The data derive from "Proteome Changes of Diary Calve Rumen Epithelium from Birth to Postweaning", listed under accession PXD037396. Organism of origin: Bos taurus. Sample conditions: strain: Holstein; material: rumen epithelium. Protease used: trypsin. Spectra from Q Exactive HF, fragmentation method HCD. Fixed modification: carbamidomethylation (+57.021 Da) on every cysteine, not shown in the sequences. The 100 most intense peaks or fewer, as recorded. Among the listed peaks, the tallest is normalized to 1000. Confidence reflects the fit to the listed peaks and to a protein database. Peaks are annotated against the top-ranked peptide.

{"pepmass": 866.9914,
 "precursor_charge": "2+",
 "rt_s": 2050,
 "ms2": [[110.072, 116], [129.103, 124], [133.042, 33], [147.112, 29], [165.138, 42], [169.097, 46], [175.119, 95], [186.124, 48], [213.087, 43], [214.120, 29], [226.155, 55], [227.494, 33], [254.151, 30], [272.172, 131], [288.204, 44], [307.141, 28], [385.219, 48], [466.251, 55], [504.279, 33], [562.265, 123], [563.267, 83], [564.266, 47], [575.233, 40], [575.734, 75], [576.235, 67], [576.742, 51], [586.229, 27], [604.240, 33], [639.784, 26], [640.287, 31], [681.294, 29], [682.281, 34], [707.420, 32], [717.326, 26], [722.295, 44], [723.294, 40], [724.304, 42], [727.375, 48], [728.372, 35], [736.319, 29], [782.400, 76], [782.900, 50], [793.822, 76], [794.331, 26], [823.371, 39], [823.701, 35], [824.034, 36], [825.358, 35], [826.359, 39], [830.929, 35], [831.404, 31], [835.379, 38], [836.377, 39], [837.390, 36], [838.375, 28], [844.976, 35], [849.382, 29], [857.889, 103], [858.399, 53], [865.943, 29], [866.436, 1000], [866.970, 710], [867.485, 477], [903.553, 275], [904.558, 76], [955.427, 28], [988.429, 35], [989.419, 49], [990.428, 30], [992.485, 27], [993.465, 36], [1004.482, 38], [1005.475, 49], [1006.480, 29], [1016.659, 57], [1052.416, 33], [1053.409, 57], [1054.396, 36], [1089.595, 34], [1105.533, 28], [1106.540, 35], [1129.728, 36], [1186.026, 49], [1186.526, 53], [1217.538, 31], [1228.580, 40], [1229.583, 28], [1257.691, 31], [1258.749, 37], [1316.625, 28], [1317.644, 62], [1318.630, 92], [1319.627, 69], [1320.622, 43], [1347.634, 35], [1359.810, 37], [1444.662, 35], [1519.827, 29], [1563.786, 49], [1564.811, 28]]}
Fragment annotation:
- y1 +R, 175.119
- y4 +PHG, 466.251
- y8, 903.553
- y10 +LL, 1129.728
- y11 +E, 1258.749
- y12 +T, 1359.810
- y13 +C, 1519.827
- b2 +NV, 214.120
- b5 +CTE, 604.240
- b6 +L, 717.326
- b5-18, 586.229
- a2, 186.124
- Imm-H, 110.072
- Imm-C(cam), 133.042
- y8 isotope, 904.558
Candidate sequences:
* NVCTELLPIVKPHGR, 0.90
Chemical formula: C76H129N23O21S
Precursor mass error: +13.2 ppm
Intensity explained: 14%
Bonds covered: 8 of 14
Source protein: Carbonyl reductase (NADPH) (CBR3, Q0VC97)
Organism: Bos taurus
Neutral mass: 1731.968 Da
Residues the ladder does not order: N1-V2, P8-K11, P12-G14